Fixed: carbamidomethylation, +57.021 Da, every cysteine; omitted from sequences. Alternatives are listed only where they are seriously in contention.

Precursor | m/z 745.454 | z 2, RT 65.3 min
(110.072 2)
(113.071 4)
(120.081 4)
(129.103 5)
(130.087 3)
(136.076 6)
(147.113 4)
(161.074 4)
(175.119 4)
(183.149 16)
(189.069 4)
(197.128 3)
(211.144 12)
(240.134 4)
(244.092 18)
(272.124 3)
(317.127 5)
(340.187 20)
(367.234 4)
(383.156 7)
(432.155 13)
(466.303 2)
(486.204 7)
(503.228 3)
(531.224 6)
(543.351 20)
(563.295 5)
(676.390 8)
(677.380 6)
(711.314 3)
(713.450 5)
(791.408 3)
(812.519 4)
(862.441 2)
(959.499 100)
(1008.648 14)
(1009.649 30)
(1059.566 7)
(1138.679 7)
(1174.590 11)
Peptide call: AAPIEPVVAVPVTVK (confidence 90%)
Modifications: none; Elemental formula: C70H120N16O19; Cleavages seen: 6 of 14; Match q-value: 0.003; Species: Sordaria macrospora; Measured neutral mass: 1488.893 Da; Termini: one end was not made by the enzyme; Stretches of unproven order: A1-P3, I4-E5, P6-V7, A9-V10, P11-V14
Ion assignments: 129.103 y1-H2O; 130.087 y1-NH3; 147.113 y1; 240.134 b3; 543.351 y5; 713.450 y7; 812.519 y8; 1008.648 y10

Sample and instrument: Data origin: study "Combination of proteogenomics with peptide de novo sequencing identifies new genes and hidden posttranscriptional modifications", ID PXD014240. Origin (species): Sordaria macrospora. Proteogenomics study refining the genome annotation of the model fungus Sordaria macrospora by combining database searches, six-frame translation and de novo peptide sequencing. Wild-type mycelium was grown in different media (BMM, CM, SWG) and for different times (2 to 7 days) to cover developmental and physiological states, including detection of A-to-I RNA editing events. Sample conditions: strain: R19027 (wild type); genotype: wild type; genome: PRJNA391581; material: mycelium; time: 7 days; medium: BMM liquid medium; method: trypsin digestion, pH 8. The protein sample was treated with trypsin for digestion.